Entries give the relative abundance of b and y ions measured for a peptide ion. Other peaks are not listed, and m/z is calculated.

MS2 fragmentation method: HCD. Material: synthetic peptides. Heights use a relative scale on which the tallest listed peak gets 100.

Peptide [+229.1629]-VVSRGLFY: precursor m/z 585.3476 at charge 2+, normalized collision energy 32
182.081	43	y1
329.150	68	y2
329.239	47	b1
336.224	47	b4^2
364.734	9	b5^2
421.276	23	b6^2
428.307	21	b2
494.811	100	b7^2
515.339	9	b3
742.388	28	y6
841.457	98	y7
988.614	11	b7

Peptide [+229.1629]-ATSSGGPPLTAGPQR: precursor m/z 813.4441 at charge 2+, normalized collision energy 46
175.119	43	y1
301.207	52	b1
303.178	2	y2
400.230	10	y3
402.255	26	b2
457.252	19	y4
489.287	19	b3
528.289	15	y5
569.304	2	y12^2
576.319	18	b4
629.337	11	y6
633.341	27	b5
690.362	100	b6
742.421	3	y7
787.415	10	b7
839.473	8	y8
884.468	3	b8
936.526	12	y9
993.548	5	y10
997.552	6	b9
1050.569	7	y11
1098.599	3	b10
1137.601	5	y12
1224.633	6	y13
1325.681	5	y14

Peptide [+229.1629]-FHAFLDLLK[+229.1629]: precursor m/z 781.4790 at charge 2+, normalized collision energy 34
376.276	92	y1
377.239	98	b1
480.761	9	b6^2
489.360	35	y2
514.298	79	b2
585.335	65	b3
593.363	31	y8^2
602.444	100	y3
717.471	48	y4
732.403	42	b4
830.555	44	y5
845.487	29	b5
960.514	77	b6
977.623	67	y6
1048.660	51	y7
1073.598	23	b7
1185.719	51	y8
1186.682	44	b8

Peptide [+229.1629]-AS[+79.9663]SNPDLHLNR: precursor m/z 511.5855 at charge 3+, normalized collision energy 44
175.119	92	y1
270.156	64	y4^2
289.162	38	y2
301.207	39	b1
326.698	8	y5^2
402.246	100	y3
432.738	4	y7^2
468.206	5	b2
539.305	74	y4
652.389	51	y5
669.281	15	b4
766.333	4	b5
767.416	18	y6
864.469	13	y7
881.360	4	b6